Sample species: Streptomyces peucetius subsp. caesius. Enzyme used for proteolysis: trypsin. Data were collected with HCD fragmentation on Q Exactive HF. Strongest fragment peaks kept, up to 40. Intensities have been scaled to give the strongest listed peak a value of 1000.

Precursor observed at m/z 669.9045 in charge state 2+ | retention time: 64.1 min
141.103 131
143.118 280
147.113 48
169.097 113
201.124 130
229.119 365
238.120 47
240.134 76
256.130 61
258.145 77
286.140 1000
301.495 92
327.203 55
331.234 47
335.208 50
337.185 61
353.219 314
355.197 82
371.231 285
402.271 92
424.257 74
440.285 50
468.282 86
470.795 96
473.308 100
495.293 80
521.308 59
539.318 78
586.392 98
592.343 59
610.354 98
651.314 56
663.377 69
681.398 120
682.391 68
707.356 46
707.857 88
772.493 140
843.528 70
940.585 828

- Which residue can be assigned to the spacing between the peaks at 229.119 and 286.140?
  gap=57.021; residue=glycine (G); residue mass=57.021

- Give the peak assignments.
  147.113 [y1 +K] | 331.234 [y3 +AL] | 402.271 [y4 +A] | 473.308 [y5 +A] | 586.392 [y6 +L] | 772.493 [y8 +SV] | 843.528 [y9 +A] | 940.585 [y10 +P] | 470.795 [y10^2] | 229.119 [b2 +LD] | 286.140 [b3 +G] | 201.124 [a2] | 258.145 [a3] | 141.103 [internal PA-CO] | 169.097 [internal PA] | 238.120 [internal PAS-H2O] | 256.130 [internal PAS] | 327.203 [internal LAAA] | 355.197 [internal PASV] | 371.231 [internal ASVL] | 468.282 [internal PASVL] | 539.318 [internal PASVLA]

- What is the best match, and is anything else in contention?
  LDGIPASVLAAALK (0.99)

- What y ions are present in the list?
  y1, y3, y4, y5, y6, y8, y9 and y10.

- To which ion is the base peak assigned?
  The ion b3 gives the peak at m/z 286.140; it corresponds to the first 3 residues (LDG), charge 1+.

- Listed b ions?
  b2 and b3.

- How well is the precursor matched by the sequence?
  theoretical_mz=669.9032; error=+1.9 ppm.